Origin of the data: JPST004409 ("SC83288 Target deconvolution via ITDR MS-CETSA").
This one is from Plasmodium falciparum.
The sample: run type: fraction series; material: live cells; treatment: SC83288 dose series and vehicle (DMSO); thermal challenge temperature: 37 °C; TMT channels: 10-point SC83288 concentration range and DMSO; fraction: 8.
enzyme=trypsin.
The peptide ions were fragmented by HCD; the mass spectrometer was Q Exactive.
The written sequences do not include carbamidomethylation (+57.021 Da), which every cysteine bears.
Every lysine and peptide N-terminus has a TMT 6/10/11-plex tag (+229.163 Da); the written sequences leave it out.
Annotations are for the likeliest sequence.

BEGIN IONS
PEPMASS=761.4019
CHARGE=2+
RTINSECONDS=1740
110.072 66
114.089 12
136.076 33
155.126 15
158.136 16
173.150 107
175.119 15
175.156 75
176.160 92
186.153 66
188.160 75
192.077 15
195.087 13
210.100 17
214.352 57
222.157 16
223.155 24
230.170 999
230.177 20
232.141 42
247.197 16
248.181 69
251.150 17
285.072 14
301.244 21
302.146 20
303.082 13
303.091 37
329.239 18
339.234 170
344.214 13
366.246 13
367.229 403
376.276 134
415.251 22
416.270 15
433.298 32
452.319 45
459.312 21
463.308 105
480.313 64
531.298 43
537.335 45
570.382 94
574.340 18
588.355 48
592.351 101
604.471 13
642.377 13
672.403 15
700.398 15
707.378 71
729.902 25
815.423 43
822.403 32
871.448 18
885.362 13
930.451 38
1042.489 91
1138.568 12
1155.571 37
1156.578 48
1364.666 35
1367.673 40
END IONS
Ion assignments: {"376.276": "y1", "463.308": "y2", "592.351": "y3", "707.378": "y4", "822.403": "y5", "1042.489": "y7", "1155.571": "y8", "367.229": "b1", "480.313": "b2", "537.335": "b3", "700.398": "b4", "815.423": "b5", "930.451": "b6", "574.340": "y3-H2O", "339.234": "a1", "452.319": "a2", "672.403": "a4", "110.072": "Imm-H", "136.076": "Imm-Y", "230.170": "intact tag", "1156.578": "y8 iso1"}
Putative peptide: HIGYDDESK [99%]
PTMs: only the fixed ones; Elemental formula: C61[13C]8H106N14[15N]2O22; Monoisotopic mass: 1520.7877 Da; Error: +1.0 ppm; Intensity explained: 65%; Cleavages seen: 8 of 8; Organism: Plasmodium falciparum; Neutral mass: 1520.789 Da